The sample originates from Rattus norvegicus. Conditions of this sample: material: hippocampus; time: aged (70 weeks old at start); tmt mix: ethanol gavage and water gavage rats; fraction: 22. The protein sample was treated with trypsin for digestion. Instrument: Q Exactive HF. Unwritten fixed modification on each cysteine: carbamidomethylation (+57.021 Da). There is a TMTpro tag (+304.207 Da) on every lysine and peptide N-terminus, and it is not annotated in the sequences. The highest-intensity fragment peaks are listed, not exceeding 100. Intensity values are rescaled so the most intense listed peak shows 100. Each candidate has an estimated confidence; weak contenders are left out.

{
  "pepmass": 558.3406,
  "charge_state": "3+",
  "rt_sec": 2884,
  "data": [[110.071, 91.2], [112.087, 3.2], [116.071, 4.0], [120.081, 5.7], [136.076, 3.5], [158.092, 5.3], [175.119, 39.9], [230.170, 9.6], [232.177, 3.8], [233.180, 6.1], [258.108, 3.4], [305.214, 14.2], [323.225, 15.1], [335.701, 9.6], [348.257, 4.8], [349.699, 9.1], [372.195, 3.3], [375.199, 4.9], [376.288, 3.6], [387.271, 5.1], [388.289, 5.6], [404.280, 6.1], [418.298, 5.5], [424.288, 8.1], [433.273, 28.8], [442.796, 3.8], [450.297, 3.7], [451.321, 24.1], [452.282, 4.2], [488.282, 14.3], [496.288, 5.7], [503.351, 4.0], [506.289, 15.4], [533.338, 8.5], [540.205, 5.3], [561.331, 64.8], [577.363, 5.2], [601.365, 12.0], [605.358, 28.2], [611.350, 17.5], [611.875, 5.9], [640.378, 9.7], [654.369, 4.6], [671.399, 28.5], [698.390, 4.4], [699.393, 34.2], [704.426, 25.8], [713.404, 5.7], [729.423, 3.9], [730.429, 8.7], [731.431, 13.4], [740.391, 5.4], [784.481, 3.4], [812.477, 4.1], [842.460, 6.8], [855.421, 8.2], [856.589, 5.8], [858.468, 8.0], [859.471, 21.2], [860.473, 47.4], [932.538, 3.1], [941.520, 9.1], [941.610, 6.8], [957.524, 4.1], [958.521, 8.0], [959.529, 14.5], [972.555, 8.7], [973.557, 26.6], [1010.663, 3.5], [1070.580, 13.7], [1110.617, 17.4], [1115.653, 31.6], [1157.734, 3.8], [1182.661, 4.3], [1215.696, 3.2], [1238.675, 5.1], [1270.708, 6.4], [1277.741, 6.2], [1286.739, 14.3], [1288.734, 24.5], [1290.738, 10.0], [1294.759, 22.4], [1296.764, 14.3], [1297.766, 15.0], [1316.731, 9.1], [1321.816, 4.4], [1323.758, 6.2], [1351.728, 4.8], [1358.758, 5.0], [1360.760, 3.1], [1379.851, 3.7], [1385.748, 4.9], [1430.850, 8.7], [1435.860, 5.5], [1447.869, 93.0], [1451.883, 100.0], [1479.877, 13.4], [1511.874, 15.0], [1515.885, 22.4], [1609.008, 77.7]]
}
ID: FKGPM[+15.9949]TVLR
Match probability: 0.90
Calculated mass: 1671.9991 Da
Bonds covered: 5 of 8
Protein's organism: Rattus norvegicus
Neutral mass: 1672.000 Da
Order not fixed by the main ion series: P4-T6, V7-L8
Fragment matches: {"112.09": "immonium R-NH3", "120.08": "immonium F", "158.09": "y1-NH3", "175.12": "y1", "305.21": "tag ion", "387.27": "y3", "424.29": "a1", "442.80": "b2 2+", "452.28": "b1", "856.59": "a2", "941.61": "b3", "1157.73": "y8-CH4SO", "1286.74": "b6", "1321.82": "b7-CH4SO"}
Apparently also in the isolation window: QQHIEQLLAER, charge 3, m/z 556.98; its peaks: y3 375.20, y4 488.28, b2 561.33, y5 601.37, b3 698.39, y6 729.42, y7 858.47